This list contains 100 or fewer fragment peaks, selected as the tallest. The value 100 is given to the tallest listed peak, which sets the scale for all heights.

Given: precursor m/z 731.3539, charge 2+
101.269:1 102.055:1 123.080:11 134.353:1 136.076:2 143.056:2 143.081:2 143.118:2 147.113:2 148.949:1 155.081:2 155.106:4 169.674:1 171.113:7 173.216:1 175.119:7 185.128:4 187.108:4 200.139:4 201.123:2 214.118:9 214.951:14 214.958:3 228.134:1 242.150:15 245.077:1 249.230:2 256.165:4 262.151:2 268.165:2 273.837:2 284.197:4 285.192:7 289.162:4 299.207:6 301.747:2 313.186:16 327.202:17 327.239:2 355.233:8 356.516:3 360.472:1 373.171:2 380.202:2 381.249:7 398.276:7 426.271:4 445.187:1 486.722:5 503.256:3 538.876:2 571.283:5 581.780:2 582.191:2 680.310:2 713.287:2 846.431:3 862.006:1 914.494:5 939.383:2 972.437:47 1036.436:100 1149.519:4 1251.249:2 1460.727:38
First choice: VAAALPGM(ox)ESTQDR - 0.90
Chemical formula: C59H100N18O23S
Theoretical neutral mass: 1460.6929 Da
Share of listed intensity explained: 58%
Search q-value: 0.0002
Source protein: Ras-related protein Rab-6A (RAB6A, P20340)
Residues: 170-183
Taxon: Homo sapiens
Observed mass: 1460.693 Da
Order taken from the database: V1-A2, G7-D13
Fragment annotation:
102.055 → immonium E
143.118 → a2
171.113 → b2
175.119 → y1
214.118 → internal AAA
242.150 → b3
256.165 → internal AAL
268.165 → internal LPG
285.192 → a4
313.186 → b4
327.202 → internal AAAL
398.276 → a5
426.271 → b5
939.383 → y8
972.437 → y9-CH4SO
1036.436 → y9
1149.519 → y10

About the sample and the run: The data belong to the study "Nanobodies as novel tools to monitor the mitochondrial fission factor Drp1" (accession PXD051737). The analysed material came from Homo sapiens. Experimental condition: strain: U2OS; material: cell lysate pull-down (bound fraction); extract: nanotrap immunoprecipitation. Proteins were digested with trypsin. Mass spectrometer used: Q Exactive HF. Multiply charged fragments may be listed at their singly charged m/z, since the data were charge-deconvoluted.